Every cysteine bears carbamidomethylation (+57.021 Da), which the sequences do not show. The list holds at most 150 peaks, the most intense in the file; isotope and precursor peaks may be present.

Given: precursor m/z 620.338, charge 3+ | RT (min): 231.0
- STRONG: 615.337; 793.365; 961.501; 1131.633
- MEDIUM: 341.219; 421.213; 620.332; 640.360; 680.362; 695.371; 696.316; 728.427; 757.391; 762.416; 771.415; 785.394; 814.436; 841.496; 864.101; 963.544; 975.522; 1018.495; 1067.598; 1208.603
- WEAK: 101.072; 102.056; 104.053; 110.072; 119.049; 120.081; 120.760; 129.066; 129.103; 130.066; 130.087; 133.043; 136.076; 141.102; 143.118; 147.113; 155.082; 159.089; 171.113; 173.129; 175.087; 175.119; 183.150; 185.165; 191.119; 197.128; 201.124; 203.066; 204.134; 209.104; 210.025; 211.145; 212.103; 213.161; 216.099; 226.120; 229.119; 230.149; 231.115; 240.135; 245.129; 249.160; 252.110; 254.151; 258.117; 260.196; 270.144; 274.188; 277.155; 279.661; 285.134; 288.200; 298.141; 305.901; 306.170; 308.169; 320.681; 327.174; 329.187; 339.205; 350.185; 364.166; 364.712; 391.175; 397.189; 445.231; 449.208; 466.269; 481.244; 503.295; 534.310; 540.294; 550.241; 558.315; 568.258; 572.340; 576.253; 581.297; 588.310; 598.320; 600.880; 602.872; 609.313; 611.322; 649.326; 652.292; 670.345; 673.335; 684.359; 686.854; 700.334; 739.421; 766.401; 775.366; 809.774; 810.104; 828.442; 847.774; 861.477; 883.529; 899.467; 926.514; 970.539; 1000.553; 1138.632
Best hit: GADLLHNAPEILGHFVR 99%
Calculated monoisotopic mass: 1857.9850 Da
Matched intensity: 26%
Cleavages seen: 11 of 16
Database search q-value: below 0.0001
Taxon: Toxoplasma gondii
Order not shown by the fragments: G1-A2, D3-L5, H6-N7, H14-F15
Labelled peaks: a2 = 101.072, imm E = 102.056, imm H = 110.072, imm F = 120.081, b2 = 129.066, y1 = 175.119, a3 = 216.099, y2 = 274.188, y4^2 = 279.661, int(APE) = 298.141, y5^2 = 308.169, y6^2 = 364.712, b9^2 = 445.231, y9^2 = 534.310, y4 = 558.315, y5-NH3 = 598.320, y5 = 615.337, parent^3 = 620.332, y12-NH3^2 = 686.854, y12^2 = 695.371, y6 = 728.427, b8-NH3 = 775.366, y7 = 841.496, y8 = 970.539, b10 = 1018.495, y9 = 1067.598, y10 = 1138.632

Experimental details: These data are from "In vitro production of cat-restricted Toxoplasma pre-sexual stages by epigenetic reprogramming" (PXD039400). Species listed for the study: Homo sapiens and Toxoplasma gondii RH. Peptides were produced with trypsin as the protease. Measured on Q Exactive HF.